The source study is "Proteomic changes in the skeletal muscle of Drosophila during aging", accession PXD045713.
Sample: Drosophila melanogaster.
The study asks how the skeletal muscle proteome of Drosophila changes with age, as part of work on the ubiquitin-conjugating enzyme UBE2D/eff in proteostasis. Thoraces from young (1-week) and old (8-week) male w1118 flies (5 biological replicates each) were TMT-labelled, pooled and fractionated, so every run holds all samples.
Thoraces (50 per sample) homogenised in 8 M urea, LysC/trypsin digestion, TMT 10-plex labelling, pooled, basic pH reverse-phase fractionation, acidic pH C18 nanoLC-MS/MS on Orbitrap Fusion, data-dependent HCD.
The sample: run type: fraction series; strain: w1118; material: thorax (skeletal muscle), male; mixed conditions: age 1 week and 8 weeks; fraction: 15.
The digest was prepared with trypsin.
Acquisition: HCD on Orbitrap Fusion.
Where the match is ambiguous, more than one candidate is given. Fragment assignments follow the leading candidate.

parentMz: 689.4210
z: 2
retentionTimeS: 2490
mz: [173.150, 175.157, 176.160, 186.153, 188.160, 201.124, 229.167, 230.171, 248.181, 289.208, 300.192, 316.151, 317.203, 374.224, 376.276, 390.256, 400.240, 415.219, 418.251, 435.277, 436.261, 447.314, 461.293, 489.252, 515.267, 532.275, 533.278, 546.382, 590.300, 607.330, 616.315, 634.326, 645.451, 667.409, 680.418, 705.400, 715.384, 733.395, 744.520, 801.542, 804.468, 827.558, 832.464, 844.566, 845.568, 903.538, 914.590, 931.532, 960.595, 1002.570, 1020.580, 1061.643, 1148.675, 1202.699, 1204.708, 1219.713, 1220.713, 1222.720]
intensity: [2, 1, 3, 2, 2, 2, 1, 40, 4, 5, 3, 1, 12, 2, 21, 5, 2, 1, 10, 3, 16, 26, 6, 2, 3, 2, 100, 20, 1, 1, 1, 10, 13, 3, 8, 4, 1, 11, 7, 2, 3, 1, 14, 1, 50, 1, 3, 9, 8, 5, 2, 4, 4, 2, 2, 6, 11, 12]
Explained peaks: 533.278 (b3), 845.568 (y6), 230.171 (cleaved tag), 447.314 (y2), 376.276 (y1), 546.382 (y3), 832.464 (b6), 645.451 (y4), 317.203 (b1), 733.395 (b5), 634.326 (b4), 418.251 (b2), 931.532 (b7), 960.595 (y7), 680.418 (p-18^2), 744.520 (y5), 390.256 (a2), 289.208 (a1), 1002.570 (b8), 1061.643 (y8), 705.400 (a5), 804.468 (a6), 515.267 (b3-18), 300.192 (internal TVV), 201.124 (internal TV), 400.240 (b2-18), 715.384 (b5-18), 827.558 (y6-18), 903.538 (a7), 415.219 (internal DTVV), 616.315 (b4-18), 316.151 (internal DTV)
Peptide: [+229.1629]-STDTVVVAK[+229.1629]
Probability: 99%
Mods: a TMT 6/10/11-plex tag on the N-terminus and a TMT 6/10/11-plex tag on K9
Formula: C55[13C]8H110N12[15N]2O19
Monoisotopic mass: 1376.8281 Da
Precursor error: -0.5 ppm
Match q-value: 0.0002
Species: Drosophila melanogaster
Neutral mass: 1376.827 Da
Order taken from the database: none